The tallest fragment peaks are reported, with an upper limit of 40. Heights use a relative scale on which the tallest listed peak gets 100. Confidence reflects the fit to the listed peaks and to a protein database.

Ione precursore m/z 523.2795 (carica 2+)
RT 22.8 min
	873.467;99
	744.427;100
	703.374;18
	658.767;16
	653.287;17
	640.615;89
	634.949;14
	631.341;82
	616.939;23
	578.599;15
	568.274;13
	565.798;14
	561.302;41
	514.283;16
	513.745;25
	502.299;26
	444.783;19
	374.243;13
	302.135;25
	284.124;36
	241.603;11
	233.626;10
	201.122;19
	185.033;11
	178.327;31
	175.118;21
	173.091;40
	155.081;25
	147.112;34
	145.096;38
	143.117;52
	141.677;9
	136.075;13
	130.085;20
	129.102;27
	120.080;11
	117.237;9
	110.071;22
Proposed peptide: ATEIEQQVK
Confidence: 99%
Measured neutral mass: 1044.544 Da; Order not shown by the fragments: A1-T2, Q7-V8
Annotation:
	873.467;99 "y7"
	744.427;100 "y6"
	703.374;18 "?"
	658.767;16 "?"
	653.287;17 "?"
	640.615;89 "?"
	634.949;14 "?"
	631.341;82 "y5"
	616.939;23 "?"
	578.599;15 "?"
	568.274;13 "?"
	565.798;14 "?"
	561.302;41 "?"
	514.283;16 "?"
	513.745;25 "?"
	502.299;26 "y4"
	444.783;19 "?"
	374.243;13 "y3"
	302.135;25 "b3"
	284.124;36 "b3-H2O"
	241.603;11 "?"
	233.626;10 "?"
	201.122;19 "?"
	185.033;11 "?"
	178.327;31 "?"
	175.118;21 "?"
	173.091;40 "b2"
	155.081;25 "b2-H2O"
	147.112;34 "y1"
	145.096;38 "a2"
	143.117;52 "?"
	141.677;9 "?"
	136.075;13 "?"
	130.085;20 "y1-NH3"
	129.102;27 "y1-H2O"
	120.080;11 "?"
	117.237;9 "?"
	110.071;22 "?"

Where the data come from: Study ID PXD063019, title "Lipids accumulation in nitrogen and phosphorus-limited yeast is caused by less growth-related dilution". Species listed for the study: Yarrowia lipolytica and Rhodotorula toruloides. Experimental condition: strain: IFO0880; material: cells; method: label-free data-dependent acquisition, Orbitrap Fusion Lumos. Enzyme: trypsin. Fragmentation = HCD.